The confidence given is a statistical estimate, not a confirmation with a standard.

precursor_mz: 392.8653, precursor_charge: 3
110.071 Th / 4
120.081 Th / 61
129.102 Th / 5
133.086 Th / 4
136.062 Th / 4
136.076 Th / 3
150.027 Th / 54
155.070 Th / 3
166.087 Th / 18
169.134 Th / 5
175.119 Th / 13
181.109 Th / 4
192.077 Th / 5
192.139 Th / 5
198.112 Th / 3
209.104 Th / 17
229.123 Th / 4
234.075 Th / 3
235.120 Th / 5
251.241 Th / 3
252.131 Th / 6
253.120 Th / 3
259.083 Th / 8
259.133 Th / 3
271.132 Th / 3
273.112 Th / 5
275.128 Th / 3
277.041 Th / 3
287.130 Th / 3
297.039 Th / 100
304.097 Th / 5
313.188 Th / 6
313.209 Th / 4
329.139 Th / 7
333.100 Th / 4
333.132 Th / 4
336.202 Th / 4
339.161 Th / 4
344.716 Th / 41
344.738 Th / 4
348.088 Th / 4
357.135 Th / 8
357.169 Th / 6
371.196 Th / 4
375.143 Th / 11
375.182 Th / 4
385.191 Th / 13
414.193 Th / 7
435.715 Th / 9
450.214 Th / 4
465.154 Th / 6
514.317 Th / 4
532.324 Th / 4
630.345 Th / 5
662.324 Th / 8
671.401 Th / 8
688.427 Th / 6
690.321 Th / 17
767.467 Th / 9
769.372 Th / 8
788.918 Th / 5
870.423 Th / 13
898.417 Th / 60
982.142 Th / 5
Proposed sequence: AHFREQELF [98%]
Explained intensity: 30%
Cleavages seen: 4 of 8
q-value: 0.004
Order taken from the database: A1-H2, F3-Q6
Interpreted peaks: 166.087: y1, 209.104: b2, 769.372: b6, 385.191: b6²⁺, 898.417: b7, 181.109: a2, 870.423: a7, 371.196: internal QEL, 110.071: imm(H), 120.081: imm(F)

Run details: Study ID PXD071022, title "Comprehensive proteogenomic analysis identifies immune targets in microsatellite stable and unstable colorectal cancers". Sample origin: Homo sapiens. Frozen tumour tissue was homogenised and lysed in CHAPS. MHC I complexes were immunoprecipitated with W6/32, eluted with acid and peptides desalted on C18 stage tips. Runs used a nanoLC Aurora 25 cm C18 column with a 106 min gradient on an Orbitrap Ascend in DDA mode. Experimental condition: material: primary tumor tissue (colon); clinical group: colorectal adenocarcinoma; extract: HLA class I peptides (W6/32 immunoprecipitation). Keep in mind that nobody digested this sample with a protease before measuring it. Instrument: Orbitrap Ascend.